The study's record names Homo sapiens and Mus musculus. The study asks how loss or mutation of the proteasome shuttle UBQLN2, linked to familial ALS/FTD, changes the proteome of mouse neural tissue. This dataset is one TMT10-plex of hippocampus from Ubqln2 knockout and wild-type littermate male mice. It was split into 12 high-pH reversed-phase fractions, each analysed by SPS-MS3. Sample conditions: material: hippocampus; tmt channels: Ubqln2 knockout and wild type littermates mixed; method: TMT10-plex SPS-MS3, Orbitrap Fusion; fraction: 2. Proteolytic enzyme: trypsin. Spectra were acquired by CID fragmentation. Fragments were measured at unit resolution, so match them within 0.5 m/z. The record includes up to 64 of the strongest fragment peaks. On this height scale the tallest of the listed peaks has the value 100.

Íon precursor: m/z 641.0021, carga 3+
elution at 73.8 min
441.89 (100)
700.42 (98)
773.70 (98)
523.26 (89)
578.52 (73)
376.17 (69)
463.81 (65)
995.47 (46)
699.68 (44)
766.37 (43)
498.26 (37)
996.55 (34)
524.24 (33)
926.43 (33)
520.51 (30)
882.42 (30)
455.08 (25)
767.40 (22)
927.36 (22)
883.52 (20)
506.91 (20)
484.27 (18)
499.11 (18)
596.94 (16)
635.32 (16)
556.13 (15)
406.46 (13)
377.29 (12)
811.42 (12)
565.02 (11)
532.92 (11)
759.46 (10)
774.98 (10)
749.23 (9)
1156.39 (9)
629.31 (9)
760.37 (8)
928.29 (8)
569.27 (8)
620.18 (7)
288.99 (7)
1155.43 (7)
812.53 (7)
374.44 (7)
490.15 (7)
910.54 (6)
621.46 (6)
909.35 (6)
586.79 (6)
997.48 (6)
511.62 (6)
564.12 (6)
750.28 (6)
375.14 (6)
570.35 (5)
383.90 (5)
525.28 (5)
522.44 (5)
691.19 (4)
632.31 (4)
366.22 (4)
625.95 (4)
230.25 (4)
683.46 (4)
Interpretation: (tmt)-HSDLEALC(cam)QDFK(tmt)
Certainty: very high, 99%
PTMs: a TMT 6/10/11-plex tag on the N-terminus, carbamidomethylation on C8 and a TMT 6/10/11-plex tag on K12
Formula: C78[13C]8H135N19[15N]2O26S
Monoisotopic mass: 1919.9817 Da
Mass error: +1.4 ppm
Cleavages seen: 7 of 11
Source protein: Bridge-like lipid transfer protein family member 3B (Bltp3b, A2RSJ4)
Position in protein: 620-631
Protein's organism: Mus musculus
Neutral mass: 1919.984 Da
Interpreted peaks:
376.17	y(1)
377.29	y(1) 13C
383.90	y(4)++
406.46	b(5)++
441.89	b(6)++
463.81	y(5)++
498.26	b(7)++
520.51	y(6)++
523.26	y(2)
524.24	y(2) 13C
556.13	y(7)++
569.27	b(3)
578.52	b(8)++
635.32	precursor-H2O+++
699.68	b(10)++
766.37	y(4)
767.40	y(4) 13C
773.70	b(11)++
811.42	b(5)
812.53	b(5) 13C
882.42	b(6)
883.52	b(6) 13C
909.35	y(5)-NH3
926.43	y(5)
927.36	y(5) 13C
995.47	b(7)
996.55	b(7) 13C
1155.43	b(8)